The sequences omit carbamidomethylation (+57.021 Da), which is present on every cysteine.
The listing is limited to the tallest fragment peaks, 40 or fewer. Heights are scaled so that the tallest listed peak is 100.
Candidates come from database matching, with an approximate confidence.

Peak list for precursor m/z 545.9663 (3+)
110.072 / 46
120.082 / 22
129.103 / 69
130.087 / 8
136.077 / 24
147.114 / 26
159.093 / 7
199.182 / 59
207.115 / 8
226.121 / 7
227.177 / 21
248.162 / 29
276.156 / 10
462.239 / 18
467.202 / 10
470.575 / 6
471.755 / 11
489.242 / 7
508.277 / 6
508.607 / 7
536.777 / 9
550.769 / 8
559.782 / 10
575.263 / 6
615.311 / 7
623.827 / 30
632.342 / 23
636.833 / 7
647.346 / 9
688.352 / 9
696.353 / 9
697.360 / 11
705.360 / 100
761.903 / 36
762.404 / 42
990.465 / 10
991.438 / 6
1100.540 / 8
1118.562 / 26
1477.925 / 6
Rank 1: LLYKKNEDGLWEK - 0.99
Mods: none; Monoisotopic mass: 1634.8668 Da; Mass error: +6.3 ppm; Matched intensity: 72%; Bonds covered: 9 of 12; Protein match: Protein N-terminal asparagine amidohydrolase (NTAN1, Q96AB6); Order taken from the database: N6-D8, G9-L10
Peak identities:
- y1 +K, 147.114
- y2 +E, 276.156
- y3 +W, 462.239
- y5 +GL, 632.342
- y8 +NED, 990.465
- y9 +K, 1118.562
- y9++, 559.782
- y10++ +K, 623.827
- y11++ +Y, 705.360
- y11+++, 470.575
- y12++ +L, 761.903
- b2 +LL, 227.177
- y1-H2O, 129.103
- y1-NH3, 130.087
- y5-NH3, 615.311
- y9-H2O, 1100.540
- y9-H2O++, 550.769
- y11-H2O++, 696.353
- a2, 199.182
- immonium Y, 136.077
- immonium W, 159.093
- y12++ iso1, 762.404

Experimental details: The origin of the sample is Homo sapiens. Note that fragmentation was by HCD.